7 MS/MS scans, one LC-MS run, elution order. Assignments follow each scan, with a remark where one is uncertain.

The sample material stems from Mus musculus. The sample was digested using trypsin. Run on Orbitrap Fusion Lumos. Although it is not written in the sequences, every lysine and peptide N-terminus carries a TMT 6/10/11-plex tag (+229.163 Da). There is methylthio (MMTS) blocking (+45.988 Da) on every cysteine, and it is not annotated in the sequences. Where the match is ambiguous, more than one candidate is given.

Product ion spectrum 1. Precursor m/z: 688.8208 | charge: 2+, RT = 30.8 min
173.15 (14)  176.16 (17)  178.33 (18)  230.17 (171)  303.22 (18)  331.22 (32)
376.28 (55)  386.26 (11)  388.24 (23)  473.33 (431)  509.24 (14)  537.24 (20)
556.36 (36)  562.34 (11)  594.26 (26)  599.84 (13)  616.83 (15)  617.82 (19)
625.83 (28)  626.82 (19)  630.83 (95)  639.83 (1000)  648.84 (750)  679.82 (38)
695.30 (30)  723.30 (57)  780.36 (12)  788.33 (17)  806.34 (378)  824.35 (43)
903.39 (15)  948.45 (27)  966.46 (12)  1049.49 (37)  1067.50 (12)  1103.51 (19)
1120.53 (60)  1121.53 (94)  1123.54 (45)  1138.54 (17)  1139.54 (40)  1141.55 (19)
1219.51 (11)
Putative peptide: TGCGET[+79.9663]PK
Probability correct: 99%
Mods: phosphorylation on T6
Share of listed intensity explained: 62%
Neutral mass: 1375.627 Da
Residues the ladder does not order: none
Labelled peaks:
230.17 cleaved tag
303.22 a1
331.22 b1
376.28 y1
388.24 b2
473.33 y2
509.24 a3
537.24 b3
556.36 y3-H3PO4
594.26 b4
639.83 precursor-H3PO4^2
679.82 precursor-H2O^2
695.30 a5
723.30 b5
806.34 b6-H3PO4
903.39 b7-H3PO4
948.45 y7-H3PO4

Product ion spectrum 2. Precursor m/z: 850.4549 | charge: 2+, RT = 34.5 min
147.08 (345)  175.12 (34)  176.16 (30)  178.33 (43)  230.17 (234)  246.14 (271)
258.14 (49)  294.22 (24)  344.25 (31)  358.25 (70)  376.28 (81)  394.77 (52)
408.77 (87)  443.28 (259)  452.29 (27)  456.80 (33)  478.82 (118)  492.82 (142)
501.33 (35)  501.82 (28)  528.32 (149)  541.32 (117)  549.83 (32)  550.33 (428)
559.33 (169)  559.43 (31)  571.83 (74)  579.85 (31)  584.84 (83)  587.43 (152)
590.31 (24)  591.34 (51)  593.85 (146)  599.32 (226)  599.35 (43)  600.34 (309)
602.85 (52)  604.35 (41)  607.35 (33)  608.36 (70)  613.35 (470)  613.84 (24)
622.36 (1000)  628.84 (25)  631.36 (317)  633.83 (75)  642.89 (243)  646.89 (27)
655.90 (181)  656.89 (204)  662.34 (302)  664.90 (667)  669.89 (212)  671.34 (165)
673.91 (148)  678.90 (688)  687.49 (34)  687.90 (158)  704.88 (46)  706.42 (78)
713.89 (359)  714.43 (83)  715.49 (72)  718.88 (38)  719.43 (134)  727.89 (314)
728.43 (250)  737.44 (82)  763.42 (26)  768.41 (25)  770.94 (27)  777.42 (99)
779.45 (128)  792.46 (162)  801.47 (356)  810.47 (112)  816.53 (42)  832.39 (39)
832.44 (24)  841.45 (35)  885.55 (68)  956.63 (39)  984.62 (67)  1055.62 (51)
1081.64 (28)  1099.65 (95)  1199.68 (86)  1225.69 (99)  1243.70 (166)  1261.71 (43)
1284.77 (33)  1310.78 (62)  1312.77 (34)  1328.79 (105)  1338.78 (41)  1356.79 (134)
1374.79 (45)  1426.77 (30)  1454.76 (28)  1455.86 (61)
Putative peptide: KQTS[+79.9663]VDSGIVQ
Probability correct: 98%
Mods: phosphorylation on S4
Share of listed intensity explained: 47%
Neutral mass: 1698.895 Da
Residues the ladder does not order: S4-D6, S7-G8
Labelled peaks:
147.08 y1
230.17 cleaved tag
246.14 y2
258.14 int SGI
492.82 b5-H3PO4^2
550.33 b6-H3PO4^2
559.43 a1
587.43 b1
590.31 b6-H2O^2
593.85 b7-H3PO4^2
599.32 b6^2
622.36 b8-H3PO4^2
633.83 b7-H2O^2
662.34 b8-H2O^2
671.34 b8^2
678.90 b9-H3PO4^2
687.49 a2
715.49 b2
718.88 b9-H2O^2
727.89 b9^2
728.43 b10-H3PO4^2
768.41 b10-H2O^2
777.42 b10^2
801.47 precursor-H3PO4^2
816.53 b3
841.45 precursor-H2O^2
885.55 b4-H3PO4
984.62 b5-H3PO4
1099.65 b6-H3PO4
1243.70 b8-H3PO4
1356.79 b9-H3PO4
1426.77 a9
1454.76 b9
1455.86 b10-H3PO4

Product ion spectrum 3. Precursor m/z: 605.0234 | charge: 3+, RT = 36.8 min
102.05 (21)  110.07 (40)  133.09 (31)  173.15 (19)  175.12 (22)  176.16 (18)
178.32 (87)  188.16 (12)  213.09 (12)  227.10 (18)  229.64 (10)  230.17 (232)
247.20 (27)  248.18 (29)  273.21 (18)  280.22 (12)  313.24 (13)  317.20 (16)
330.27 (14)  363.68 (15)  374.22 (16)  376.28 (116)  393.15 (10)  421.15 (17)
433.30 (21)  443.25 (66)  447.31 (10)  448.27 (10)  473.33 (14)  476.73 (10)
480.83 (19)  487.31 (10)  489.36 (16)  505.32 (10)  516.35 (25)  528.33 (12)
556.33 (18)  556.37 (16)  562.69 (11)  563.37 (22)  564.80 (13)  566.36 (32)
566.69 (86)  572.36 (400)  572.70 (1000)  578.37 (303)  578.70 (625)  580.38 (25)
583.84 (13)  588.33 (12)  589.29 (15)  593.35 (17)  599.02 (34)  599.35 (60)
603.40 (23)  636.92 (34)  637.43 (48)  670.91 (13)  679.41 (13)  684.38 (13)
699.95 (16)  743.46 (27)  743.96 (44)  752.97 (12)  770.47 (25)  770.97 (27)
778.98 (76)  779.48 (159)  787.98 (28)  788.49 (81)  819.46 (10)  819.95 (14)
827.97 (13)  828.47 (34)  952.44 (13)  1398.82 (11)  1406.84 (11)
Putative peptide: SGS[+79.9663]IQAKNLK
Probability correct: 99%
Mods: phosphorylation on S3
Share of listed intensity explained: 26%
Neutral mass: 1812.048 Da
Residues the ladder does not order: none
Labelled peaks:
230.17 cleaved tag
317.20 b1
374.22 b2
376.28 y1
443.25 b3-H3PO4
480.83 y4^2
489.36 y2
516.35 y5^2
556.33 b4-H3PO4
572.36 precursor-H3PO4^3
580.38 y6^2
599.02 precursor-H2O^3
599.35 precursor-NH3^3
603.40 y3
636.92 y7^2
637.43 y7^2 iso1
684.38 b5-H3PO4
699.95 y9-H3PO4^2

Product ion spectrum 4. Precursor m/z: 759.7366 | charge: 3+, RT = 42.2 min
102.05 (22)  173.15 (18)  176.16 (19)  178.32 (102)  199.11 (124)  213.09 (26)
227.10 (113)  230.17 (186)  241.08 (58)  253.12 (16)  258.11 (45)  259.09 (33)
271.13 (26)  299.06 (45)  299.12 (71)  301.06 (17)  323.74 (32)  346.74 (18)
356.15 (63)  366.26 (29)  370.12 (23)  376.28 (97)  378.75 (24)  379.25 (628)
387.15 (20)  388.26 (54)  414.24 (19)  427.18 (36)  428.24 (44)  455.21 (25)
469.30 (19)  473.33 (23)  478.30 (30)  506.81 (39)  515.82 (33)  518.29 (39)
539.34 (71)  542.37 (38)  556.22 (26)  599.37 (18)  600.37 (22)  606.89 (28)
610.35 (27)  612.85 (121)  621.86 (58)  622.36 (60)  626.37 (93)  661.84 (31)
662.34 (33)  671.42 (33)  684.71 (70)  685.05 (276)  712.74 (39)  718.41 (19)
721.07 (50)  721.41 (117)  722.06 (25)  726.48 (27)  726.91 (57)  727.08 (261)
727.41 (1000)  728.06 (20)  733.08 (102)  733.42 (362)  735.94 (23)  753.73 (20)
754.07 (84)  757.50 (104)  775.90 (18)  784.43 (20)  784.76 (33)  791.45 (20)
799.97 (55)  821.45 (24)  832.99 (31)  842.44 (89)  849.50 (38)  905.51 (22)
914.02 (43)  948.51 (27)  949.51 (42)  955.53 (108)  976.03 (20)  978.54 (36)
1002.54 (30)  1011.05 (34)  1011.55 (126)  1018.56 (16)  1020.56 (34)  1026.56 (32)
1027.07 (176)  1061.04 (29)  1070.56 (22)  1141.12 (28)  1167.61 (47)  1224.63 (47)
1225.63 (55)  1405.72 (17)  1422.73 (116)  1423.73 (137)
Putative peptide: SKT[+79.9663]PTGPDLDTSYK
Probability correct: 70%
Other possibilities: S[+79.9663]KTPTGPDLDTSYK (30%)
The peaks do not settle the modification site.
Neutral mass: 2276.188 Da
Labelled peaks for the leading candidate:
199.11 int PT
213.09 int PD
230.17 cleaved tag
376.28 y1
379.25 b3-H3PO4^2
428.24 b3^2
478.30 b5-H3PO4^2
506.81 b6-H3PO4^2
518.29 b5-H2O^2
539.34 y2
612.85 b8-H3PO4^2
626.37 y3
661.84 b8^2
662.34 b8^2 iso1
726.91 b10-H3PO4^2
727.08 precursor-H3PO4^3
727.41 y4
753.73 precursor-H2O^3
754.07 precursor-NH3^3
757.50 b3-H3PO4
775.90 b10^2
842.44 y5
955.53 y6
1070.56 y7
1167.61 y8
1224.63 y9
1225.63 y9 iso1
1422.73 y11
1423.73 y11 iso1

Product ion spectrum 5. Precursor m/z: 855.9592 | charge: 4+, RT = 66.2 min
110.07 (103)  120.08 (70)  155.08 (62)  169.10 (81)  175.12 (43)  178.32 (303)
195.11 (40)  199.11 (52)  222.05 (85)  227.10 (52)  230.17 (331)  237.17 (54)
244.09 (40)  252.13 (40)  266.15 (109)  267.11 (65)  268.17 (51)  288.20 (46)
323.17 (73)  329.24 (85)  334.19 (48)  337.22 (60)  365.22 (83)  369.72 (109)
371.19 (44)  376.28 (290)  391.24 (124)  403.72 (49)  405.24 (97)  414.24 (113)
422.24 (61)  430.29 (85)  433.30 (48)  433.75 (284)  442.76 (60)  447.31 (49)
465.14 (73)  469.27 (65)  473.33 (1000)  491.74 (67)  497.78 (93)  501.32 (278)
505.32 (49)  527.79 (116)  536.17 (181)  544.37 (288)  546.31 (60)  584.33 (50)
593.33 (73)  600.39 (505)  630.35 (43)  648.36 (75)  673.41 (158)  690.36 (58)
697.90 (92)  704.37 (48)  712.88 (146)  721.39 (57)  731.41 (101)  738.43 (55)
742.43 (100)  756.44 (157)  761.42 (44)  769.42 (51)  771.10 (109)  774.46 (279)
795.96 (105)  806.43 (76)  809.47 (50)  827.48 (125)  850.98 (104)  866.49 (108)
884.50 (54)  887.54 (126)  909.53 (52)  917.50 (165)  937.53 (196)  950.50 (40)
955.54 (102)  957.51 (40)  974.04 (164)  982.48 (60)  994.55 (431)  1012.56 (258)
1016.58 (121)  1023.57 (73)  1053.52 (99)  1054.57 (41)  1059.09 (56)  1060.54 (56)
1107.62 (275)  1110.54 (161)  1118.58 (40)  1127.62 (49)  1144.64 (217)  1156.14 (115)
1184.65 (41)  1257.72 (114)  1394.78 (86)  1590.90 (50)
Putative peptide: VTAVSS[+79.9663]AGAGPPAVLDQPVHIQEITEAPK
Probability correct: 50%
Other possibilities: VTAVS[+79.9663]SAGAGPPAVLDQPVHIQEITEAPK (45%)
The peaks do not settle the modification site.
Neutral mass: 3419.808 Da
Labelled peaks for the leading candidate:
110.07 immonium H
155.08 int GP
169.10 int PA
195.11 int PP
230.17 cleaved tag
237.17 y2^2
244.09 int DQ
252.13 int GPP
266.15 int PPA
268.17 int PAV
323.17 int AGPP
329.24 b1
334.19 int PVH
365.22 int PPAV
371.19 int IQE
376.28 y1
430.29 b2
473.33 y2
501.32 b3
544.37 y3
593.33 int PPAVLD
600.39 b4
673.41 y4
697.90 y10^2
704.37 int PVHIQE
756.44 b6-H3PO4
771.10 y19^3
774.46 y5
795.96 y12^2
827.48 b7-H3PO4
850.98 y13-H2O^2
884.50 b8-H3PO4
887.54 y6
917.50 y14^2
955.54 b9-H3PO4
974.04 y15^2
982.48 b8
1012.56 b10-H3PO4
1016.58 y7
1023.57 y16^2
1053.52 b9
1059.09 y17^2
1107.62 y18^2
1110.54 b10
1127.62 y8-NH3
1144.64 y8
1156.14 y19^2
1184.65 y20^2
1257.72 y9
1394.78 y10
1590.90 y12

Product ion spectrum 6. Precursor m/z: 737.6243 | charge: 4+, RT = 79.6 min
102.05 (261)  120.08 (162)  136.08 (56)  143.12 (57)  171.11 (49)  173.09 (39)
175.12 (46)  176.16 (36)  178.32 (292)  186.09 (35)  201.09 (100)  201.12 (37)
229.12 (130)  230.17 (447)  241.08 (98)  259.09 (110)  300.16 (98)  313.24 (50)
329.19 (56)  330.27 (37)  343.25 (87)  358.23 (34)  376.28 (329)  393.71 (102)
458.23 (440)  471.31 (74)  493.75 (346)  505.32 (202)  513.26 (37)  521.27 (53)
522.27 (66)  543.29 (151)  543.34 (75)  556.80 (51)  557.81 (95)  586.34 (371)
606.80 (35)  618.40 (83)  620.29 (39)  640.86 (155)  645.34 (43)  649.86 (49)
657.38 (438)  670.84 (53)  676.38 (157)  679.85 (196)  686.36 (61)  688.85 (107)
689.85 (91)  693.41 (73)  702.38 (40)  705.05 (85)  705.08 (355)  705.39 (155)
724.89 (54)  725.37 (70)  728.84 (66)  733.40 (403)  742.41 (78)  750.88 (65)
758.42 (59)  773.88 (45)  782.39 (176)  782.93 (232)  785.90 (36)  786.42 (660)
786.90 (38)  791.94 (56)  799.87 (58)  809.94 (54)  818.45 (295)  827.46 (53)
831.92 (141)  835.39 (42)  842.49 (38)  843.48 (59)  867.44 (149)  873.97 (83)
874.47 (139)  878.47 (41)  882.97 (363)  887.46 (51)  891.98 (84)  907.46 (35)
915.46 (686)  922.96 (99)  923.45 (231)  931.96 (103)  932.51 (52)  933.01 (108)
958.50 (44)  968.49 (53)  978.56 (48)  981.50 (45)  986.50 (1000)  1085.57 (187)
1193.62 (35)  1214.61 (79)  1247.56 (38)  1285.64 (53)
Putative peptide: LQDAEEAVEAVNAKCS[+79.9663]SLEK
Probability correct: 55%
Other possibilities: LQDAEEAVEAVNAKCSS[+79.9663]LEK (45%)
The peaks do not settle the modification site.
Neutral mass: 2946.468 Da
Labelled peaks for the leading candidate:
102.05 immonium E
143.12 int AV-CO
171.11 int AV
173.09 int AE-CO
186.09 int NA
201.09 int AE
201.12 int SL
229.12 int VE
230.17 cleaved tag
241.08 int EE-H2O
259.09 int EE
300.16 int EAV
343.25 b1
376.28 y1
471.31 b2
505.32 y2
543.34 int NAK
586.34 b3
618.40 y3
640.86 y7-H3PO4^2
657.38 b4
676.38 y8-H3PO4^2
689.85 y7^2
725.37 y8^2
733.40 y9-H3PO4^2
758.42 a5
773.88 y9-NH3^2
782.39 y9^2
782.93 y10-H3PO4^2
786.42 b5
818.45 y11-H3PO4^2
831.92 y10^2
867.44 y11^2
882.97 y12-H3PO4^2
887.46 a6
915.46 b6
922.96 y12-H2O^2
923.45 y6-H3PO4
931.96 y12^2
932.51 y13-H3PO4^2
933.01 y13-H3PO4^2 iso1
958.50 a7
968.49 b7-H2O
981.50 y13^2
986.50 b7
1085.57 b8
1214.61 b9
1285.64 b10

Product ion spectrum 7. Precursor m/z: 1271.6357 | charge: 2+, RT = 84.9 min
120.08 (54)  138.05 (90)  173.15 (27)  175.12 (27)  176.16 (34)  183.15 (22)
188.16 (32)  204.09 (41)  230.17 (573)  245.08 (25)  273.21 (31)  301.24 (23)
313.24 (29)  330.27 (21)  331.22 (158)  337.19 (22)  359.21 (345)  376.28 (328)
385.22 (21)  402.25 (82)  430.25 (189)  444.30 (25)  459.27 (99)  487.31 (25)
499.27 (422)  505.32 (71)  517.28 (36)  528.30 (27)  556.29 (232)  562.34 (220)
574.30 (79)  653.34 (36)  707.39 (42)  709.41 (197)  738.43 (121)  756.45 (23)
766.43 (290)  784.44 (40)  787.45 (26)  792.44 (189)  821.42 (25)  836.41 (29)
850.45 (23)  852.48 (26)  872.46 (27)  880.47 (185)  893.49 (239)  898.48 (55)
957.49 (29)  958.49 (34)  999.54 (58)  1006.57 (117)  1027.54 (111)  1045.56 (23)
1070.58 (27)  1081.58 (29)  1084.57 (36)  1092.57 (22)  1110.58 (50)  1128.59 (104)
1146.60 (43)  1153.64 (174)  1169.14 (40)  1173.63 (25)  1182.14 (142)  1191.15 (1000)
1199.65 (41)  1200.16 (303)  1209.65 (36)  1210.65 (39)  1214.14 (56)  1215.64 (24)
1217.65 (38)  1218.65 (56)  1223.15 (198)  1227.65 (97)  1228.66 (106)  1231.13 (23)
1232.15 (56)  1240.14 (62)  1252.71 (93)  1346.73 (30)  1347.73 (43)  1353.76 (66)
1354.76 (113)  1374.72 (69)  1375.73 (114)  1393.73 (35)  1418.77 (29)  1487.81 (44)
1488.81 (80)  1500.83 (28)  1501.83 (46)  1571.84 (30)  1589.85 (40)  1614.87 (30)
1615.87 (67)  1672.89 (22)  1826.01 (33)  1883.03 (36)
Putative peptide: EASGPINFT[+79.9663]VFLTM[+15.9949]FGEK
Probability correct: 99%
Mods: phosphorylation on T9 and oxidation on M14
Share of listed intensity explained: 57%
Neutral mass: 2541.257 Da
Residues the ladder does not order: P5-I6, T9-V10, T13-M14
Labelled peaks:
120.08 immonium F
230.17 cleaved tag
331.22 a1
359.21 b1
376.28 y1
402.25 a2
430.25 b2
487.31 y2-H2O
499.27 b3-H2O
505.32 y2
517.28 b3
556.29 b4-H2O
562.34 y3
574.30 b4
653.34 b5-H2O
709.41 y4
756.45 a6
766.43 b6-H2O
784.44 b6
792.44 y5-CH4SO
880.47 b7-H2O
893.49 y6-CH4SO
898.48 b7
957.49 y6
958.49 y6 iso1
1006.57 y7-CH4SO
1027.54 b8-H2O
1045.56 b8
1070.58 y7
1128.59 b9-H3PO4
1153.64 y8-CH4SO
1217.65 y8
1218.65 y8 iso1
1227.65 b10-H3PO4
1228.66 b10-H3PO4 iso1
1252.71 y9-CH4SO
1374.72 b11-H3PO4
1375.73 b11-H3PO4 iso1
1487.81 b12-H3PO4